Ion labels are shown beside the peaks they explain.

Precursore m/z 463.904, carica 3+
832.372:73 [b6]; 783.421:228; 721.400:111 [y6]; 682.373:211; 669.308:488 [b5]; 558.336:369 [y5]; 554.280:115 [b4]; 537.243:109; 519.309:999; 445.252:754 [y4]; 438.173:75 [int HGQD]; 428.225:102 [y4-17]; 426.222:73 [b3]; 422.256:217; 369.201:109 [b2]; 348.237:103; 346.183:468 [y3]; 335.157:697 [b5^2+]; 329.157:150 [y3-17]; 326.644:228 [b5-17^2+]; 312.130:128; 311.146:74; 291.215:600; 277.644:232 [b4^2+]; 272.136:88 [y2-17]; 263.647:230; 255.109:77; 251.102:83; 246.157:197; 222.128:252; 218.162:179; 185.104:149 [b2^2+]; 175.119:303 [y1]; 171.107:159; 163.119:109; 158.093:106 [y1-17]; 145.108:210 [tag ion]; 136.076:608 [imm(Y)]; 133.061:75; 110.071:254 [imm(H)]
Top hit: (itraq4)-SHGQDYLVGNR
Chance of being right: 0.99
Calculated monoisotopic mass: 1388.6919 Da; Intensity explained: 59%; Bonds covered: 8 of 10

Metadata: Organism(s): Mus musculus. Enzyme: trypsin. The data come from Q Exactive.